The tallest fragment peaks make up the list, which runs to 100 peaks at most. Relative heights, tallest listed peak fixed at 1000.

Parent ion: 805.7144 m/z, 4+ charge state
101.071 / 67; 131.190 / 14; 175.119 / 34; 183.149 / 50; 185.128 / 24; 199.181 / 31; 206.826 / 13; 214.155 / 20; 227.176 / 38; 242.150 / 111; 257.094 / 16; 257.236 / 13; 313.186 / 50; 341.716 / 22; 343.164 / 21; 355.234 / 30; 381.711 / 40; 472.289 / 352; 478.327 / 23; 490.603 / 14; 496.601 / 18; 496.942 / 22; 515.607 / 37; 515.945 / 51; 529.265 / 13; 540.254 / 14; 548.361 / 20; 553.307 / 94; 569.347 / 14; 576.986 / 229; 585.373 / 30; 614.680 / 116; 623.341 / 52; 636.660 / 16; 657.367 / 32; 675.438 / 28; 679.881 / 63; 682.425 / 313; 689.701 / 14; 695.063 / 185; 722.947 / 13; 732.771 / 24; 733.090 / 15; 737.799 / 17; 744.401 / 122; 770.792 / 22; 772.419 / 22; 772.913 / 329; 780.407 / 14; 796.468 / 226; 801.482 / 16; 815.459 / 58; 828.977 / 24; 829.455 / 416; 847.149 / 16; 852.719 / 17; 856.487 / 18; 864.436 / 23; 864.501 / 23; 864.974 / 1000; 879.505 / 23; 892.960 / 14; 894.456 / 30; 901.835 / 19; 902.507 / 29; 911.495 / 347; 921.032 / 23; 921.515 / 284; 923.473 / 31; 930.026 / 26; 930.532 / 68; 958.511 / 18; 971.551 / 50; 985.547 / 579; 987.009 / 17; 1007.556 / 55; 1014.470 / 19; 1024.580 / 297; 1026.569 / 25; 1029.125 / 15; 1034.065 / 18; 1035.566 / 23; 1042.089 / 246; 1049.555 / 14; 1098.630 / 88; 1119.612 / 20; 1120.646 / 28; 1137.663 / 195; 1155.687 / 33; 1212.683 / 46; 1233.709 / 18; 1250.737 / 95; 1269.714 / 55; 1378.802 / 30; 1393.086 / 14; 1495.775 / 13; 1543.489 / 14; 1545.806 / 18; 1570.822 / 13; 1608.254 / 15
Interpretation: (+304.21)-ELRLEGNELEGLALQLLIDNPIPSLR 99%
Elemental formula: C136[13C]7H243N38[15N]O44; Theoretical neutral mass: 3218.8181 Da; Precursor mass error: +3.2 ppm; Organism: Phaeodactylum tricornutum
Fragment ions:
mz,ion
175.119,y1
472.289,y4
585.373,y5
682.425,y6
341.716,y6 2+
796.468,y7
911.495,y8
1024.580,y9
1137.663,y10
1250.737,y11
1378.802,y12
623.341,b8 2+
679.881,b9 2+
744.401,b10 2+
772.913,b11 2+
829.455,b12 2+
864.974,b13 2+
921.515,b14 2+
985.547,b15 2+
1042.089,b16 2+
1098.630,b17 2+
1212.683,b19 2+
1269.714,b20 2+
1007.556,y9-NH3
1120.646,y10-NH3
1233.709,y11-NH3
675.438,a3
185.128,internal LA
199.181,internal LL-CO
214.155,internal LQ-CO
227.176,internal LL
242.150,internal LQ
313.186,internal ALQ
343.164,internal IDN
355.234,internal LQL
101.071,immonium Q

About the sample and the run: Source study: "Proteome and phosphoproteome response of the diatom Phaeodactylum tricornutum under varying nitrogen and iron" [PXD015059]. Sample organism: Phaeodactylum tricornutum. The sample: material: cells. Protease: trypsin. Acquisition instrument: LTQ Orbitrap Velos.